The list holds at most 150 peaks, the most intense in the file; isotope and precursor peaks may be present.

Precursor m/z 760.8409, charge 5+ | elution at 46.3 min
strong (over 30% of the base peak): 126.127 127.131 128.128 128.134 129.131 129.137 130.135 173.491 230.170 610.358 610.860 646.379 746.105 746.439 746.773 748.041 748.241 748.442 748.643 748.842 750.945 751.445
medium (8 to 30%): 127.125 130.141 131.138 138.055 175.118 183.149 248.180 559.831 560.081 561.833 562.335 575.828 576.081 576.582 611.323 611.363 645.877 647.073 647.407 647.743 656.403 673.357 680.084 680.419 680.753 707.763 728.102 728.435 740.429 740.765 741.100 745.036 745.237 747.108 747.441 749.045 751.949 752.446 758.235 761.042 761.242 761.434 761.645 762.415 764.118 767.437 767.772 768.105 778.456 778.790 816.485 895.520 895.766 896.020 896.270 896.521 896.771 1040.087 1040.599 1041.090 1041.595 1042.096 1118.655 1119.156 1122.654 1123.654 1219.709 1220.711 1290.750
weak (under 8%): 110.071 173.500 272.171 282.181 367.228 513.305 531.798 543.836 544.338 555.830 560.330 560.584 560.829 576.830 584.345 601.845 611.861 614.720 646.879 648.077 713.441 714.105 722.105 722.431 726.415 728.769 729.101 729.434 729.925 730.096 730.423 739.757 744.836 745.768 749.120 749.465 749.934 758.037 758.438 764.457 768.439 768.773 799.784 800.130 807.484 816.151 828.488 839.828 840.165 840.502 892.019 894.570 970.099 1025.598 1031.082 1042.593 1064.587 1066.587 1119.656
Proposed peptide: [TMT6plex]-GSGK[TMT6plex]PSRPSK[TMT6plex]PTVAM[Oxidation]DPIAPPGK[TMT6plex]PQNPR
Match probability: 90%
Modifications: a TMT 6/10/11-plex tag on the N-terminus, a TMT 6/10/11-plex tag on K4, a TMT 6/10/11-plex tag on K10, oxidation on M15 and a TMT 6/10/11-plex tag on K23
Elemental formula: C156[13C]16H287N43[15N]4O46S
Monoisotopic mass: 3799.1702 Da
Bonds covered: 11 of 27
Interpreted peaks: y1 (175.12), y2 (272.17), y5 (611.32), y7 (1025.60), y7 2+ (513.31), y8 (1122.65), y8 2+ (561.83), y9 (1219.71), y9 2+ (610.36), y10 (1290.75), y10 2+ (645.88), y12 2+ (750.95), b13 3+ (656.40), b14 3+ (680.08), b16 3+ (767.44), b17 3+ (799.78), y9-NH3 2+ (601.85), precursor-CH4SO 5+ (748.04), PIA internal (282.18), whole tag (230.17), reporter (126.13), reporter (127.13), reporter (127.13), reporter (128.13), reporter (128.13), reporter (129.13), reporter (129.14), reporter (130.14), reporter (130.14), reporter (131.14), y8 2+ iso1 (562.34), y9 2+ iso1 (610.86), y9 2+ iso2 (611.36), y9 2+ iso3 (611.86), y10 2+ iso1 (646.38), y10 2+ iso2 (646.88), b14 3+ iso1 (680.42), b14 3+ iso2 (680.75), precursor-CH4SO 5+ iso1 (748.24), precursor-CH4SO 5+ iso2 (748.44), precursor-CH4SO 5+ iso3 (748.64), y12 2+ iso1 (751.45), y12 2+ iso2 (751.95), y12 2+ iso3 (752.45), b16 3+ iso1 (767.77), b16 3+ iso2 (768.11), b16 3+ iso3 (768.44), y8 iso1 (1123.65), y9 iso1 (1220.71)

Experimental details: In terms of species, the sample is from Sus scrofa domesticus. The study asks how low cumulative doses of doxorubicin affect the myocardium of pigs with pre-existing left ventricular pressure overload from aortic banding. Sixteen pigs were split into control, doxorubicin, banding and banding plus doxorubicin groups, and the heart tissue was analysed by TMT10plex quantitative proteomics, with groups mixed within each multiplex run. Digestion: trypsin. Run on Orbitrap Fusion, fragmented with HCD.